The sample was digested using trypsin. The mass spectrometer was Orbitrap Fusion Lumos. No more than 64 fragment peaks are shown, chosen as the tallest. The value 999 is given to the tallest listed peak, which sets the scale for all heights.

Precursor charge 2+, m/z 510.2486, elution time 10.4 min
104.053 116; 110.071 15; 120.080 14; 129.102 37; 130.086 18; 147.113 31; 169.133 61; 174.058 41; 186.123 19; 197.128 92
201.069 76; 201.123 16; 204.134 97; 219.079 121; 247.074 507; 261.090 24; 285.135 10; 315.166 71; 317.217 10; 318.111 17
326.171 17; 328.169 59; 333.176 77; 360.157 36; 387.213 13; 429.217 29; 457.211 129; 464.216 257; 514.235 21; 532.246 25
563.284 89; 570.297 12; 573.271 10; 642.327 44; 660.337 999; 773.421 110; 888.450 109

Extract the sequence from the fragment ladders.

Since the precursor at m/z 510.2486 has charge 2+, its neutral mass is 1018.483 Da.

y ions in order from the C-terminus, measured from water plus a proton (19.018):
y1 147.113: +128.095 = K
y2 204.134: +57.021 = G
y3 333.176: +129.042 = E
y4 464.216: +131.040 = M
y5 563.284: +99.068 = V
y6 660.337: +97.053 = P
y7 773.421: +113.084 = L/I
y8 888.450: +115.029 = D
Last y ion to MH+: 131.04 = M

Stepping through the b ions from the N-terminus, beginning from a proton (1.007):
b2 247.074: +246.067 = a gap, perhaps D + M
b3 360.157: +113.083 = L/I
b4 457.211: +97.054 = P

Peptide matched to the spectrum: MDIPVMEGK, computed mass 1018.483 Da. The steps do not tell L from I, so the letters chosen there are not shown by the ladders.

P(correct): 99%
Assignments: M immonium 104.053; y1-18 129.102; y1-17 130.086; y1 147.113; int. PV-28 169.133; y2-18 186.123; int. PV 197.128; y2 204.134; a2 219.079; b2 247.074; int. ME 261.090; y3-18 315.166; int. MEG 318.111; int. DIP 326.171; int. PVM 328.169; y3 333.176; b3 360.157; y7(2+) 387.213; a4 429.217; b4 457.211; y4 464.216; int. PVMEG 514.235; y5 563.284; y6-18 642.327; y6 660.337; y7 773.421; y8 888.450